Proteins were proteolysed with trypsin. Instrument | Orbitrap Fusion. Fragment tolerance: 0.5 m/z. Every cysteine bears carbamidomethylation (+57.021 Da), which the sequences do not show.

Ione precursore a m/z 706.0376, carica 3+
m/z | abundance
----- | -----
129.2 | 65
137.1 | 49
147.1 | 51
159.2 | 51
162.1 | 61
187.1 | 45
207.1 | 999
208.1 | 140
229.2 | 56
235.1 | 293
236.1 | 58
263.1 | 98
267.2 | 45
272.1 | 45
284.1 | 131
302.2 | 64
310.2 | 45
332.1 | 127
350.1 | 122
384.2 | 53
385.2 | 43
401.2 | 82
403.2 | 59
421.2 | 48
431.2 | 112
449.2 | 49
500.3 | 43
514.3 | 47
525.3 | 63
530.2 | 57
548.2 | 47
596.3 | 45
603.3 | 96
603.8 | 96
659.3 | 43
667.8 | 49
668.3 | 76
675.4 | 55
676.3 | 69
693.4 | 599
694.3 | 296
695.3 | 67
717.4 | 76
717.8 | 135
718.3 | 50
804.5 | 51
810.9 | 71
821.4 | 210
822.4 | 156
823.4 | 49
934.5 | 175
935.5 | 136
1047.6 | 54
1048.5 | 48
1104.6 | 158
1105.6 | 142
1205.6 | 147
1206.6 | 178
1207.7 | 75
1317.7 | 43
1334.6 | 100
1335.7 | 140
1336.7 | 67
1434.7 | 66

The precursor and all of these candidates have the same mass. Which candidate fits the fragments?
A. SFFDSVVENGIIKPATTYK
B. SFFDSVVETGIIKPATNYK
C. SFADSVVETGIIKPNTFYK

B (SFFDSVVETGIIKPATNYK). Looking at matched b and y ions, we get 9 for A, 17 for B and 7 for C.

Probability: 98%
Annotated peaks: {"147.1": "y(1)", "310.2": "y(2)", "525.3": "y(4)", "263.1": "y(4)++", "596.3": "y(5)", "693.4": "y(6)", "821.4": "y(7)", "934.5": "y(8)", "1047.6": "y(9)", "350.1": "y(9)+++", "1104.6": "y(10)", "1205.6": "y(11)", "603.8": "y(11)++", "1334.6": "y(12)", "668.3": "y(12)++", "717.8": "y(13)++", "810.9": "y(15)++", "235.1": "b(2)", "675.4": "y(6)-H2O", "804.5": "y(7)-NH3", "1317.7": "y(12)-NH3", "207.1": "a(2)", "694.3": "y(6) iso1"}